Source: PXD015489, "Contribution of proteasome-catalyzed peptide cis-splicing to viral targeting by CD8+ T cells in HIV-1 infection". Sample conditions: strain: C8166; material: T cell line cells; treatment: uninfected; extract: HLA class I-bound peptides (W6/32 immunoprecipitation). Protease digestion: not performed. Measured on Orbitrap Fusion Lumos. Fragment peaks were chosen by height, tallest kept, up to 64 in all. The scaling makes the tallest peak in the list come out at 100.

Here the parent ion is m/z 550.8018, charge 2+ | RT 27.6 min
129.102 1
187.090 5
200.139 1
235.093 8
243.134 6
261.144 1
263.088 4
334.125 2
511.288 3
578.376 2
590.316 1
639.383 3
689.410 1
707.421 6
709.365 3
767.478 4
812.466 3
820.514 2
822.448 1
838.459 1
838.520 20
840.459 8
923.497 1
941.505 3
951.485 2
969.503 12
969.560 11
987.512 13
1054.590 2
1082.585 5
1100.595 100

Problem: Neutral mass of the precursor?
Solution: First m/z − 1.00728, then × 2: 1099.589 Da.

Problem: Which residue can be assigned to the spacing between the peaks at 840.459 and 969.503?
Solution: Delta = 129.044; match: glutamate (E) (residue mass 129.043).

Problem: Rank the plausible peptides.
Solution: MMAKKHLEI
Conf.: 0.99
Not ruled out: n/a

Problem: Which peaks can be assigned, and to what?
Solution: precursor = 1100.595, y7 = 838.520, b8 = 969.503, y8 = 969.560, b7 = 840.459, a2 = 235.093, y2-H2O = 243.134, b2 = 263.088, y6 = 767.478, a8 = 941.505, b6-H2O = 709.365, y4 = 511.288, y5 = 639.383, a7 = 812.466, b8-H2O = 951.485, b3 = 334.125, b5 = 590.316, b7-H2O = 822.448, y2 = 261.144